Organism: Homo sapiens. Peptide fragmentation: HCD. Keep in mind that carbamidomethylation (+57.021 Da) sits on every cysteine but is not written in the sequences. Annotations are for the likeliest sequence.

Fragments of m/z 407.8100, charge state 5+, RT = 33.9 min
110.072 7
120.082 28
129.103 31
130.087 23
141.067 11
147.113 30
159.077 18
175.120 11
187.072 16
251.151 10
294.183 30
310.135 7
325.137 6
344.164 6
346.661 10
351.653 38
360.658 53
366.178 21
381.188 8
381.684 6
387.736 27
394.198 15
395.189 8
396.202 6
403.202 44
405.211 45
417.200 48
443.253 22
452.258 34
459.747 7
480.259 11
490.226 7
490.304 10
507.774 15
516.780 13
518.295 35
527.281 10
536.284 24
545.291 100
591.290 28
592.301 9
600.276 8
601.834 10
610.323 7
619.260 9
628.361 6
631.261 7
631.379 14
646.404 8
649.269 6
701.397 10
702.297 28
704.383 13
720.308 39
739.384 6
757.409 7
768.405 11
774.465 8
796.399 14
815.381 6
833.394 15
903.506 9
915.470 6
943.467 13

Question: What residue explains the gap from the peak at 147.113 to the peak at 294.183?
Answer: The interval measures 147.070 and matches phenylalanine (F), residue mass 147.068.

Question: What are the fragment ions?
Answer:
147.113  y1 +K
294.183  y2 +F
490.304  y4 +PV
646.404  y5 +R
774.465  y6 +Q
387.736  y6(2+)
903.506  y7 +E
452.258  y7(2+)
516.780  y8(2+) +E
545.291  y9(2+) +G
601.834  y10(2+) +I
159.077  b2 +AS
619.260  b6
310.135  b6(2+)
720.308  b7 +T
360.658  b7(2+)
833.394  b8 +L
417.200  b8(2+)
129.103  y1-H2O
130.087  y1-NH3
443.253  y7-H2O(2+)
507.774  y8-H2O(2+)
536.284  y9-H2O(2+)
141.067  b2-H2O
702.297  b7-H2O
351.653  b7-H2O(2+)
815.381  b8-H2O
187.072  GE internal
110.072  Imm-H
120.082  Imm-F

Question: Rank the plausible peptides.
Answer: ASGHHETLIGEEQRPVFK (highly likely)

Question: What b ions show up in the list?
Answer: b2, b6, b7 and b8.